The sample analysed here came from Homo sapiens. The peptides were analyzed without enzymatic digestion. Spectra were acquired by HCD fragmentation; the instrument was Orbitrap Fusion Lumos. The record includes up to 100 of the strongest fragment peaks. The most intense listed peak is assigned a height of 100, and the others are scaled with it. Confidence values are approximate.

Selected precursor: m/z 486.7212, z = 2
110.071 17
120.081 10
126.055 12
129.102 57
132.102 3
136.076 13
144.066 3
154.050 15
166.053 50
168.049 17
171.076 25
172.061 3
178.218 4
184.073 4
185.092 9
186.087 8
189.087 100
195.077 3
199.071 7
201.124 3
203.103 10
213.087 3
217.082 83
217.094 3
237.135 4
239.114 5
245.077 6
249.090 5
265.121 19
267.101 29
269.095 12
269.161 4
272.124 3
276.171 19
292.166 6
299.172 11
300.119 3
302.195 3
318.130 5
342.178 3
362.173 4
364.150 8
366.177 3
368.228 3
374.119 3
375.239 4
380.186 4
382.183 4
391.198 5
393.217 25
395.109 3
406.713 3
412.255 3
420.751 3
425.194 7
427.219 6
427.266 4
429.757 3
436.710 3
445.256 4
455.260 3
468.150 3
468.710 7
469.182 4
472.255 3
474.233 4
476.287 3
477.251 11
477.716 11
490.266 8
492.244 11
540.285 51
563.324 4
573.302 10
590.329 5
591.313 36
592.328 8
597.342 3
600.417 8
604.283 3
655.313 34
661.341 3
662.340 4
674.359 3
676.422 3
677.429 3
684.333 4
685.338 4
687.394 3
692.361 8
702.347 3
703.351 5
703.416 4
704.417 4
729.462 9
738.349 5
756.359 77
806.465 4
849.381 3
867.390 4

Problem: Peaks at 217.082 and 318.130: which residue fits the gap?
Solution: Subtraction gives 101.048, which matches the residue mass of threonine (T) (101.048).

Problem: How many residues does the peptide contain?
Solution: 8 amino acid residues.

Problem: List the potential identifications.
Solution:
#1 SETDFKVM(+15.99)	high

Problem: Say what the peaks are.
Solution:
- a2, 189.087
- b2, 217.082
- y6, 756.359
- y4, 540.285
- y1, 166.053
- y5-64, 591.313
- y5, 655.313
- y3, 393.217
- internal-FK, 276.171
- y2, 265.121
- internal-TDFK, 492.244
- precursor-18^2, 477.716
- imm(F), 120.081
- y6-64, 692.361
- internal-DFKV, 490.266
- internal-TDF, 364.150
- b2-18, 199.071
- internal-DFK, 391.198
- b3, 318.130
- y6-18, 738.349
- internal-FKV, 375.239
- y7-18, 867.390
- y2-64, 201.124
- y4-64, 476.287
- b3-18, 300.119

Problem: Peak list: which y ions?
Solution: y1, y2, y3, y4, y5 and y6.

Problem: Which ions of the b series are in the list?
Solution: b2 and b3.

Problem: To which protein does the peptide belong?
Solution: Pre-mRNA-splicing regulator WTAP (WTAP, Q15007), residues 14 to 21.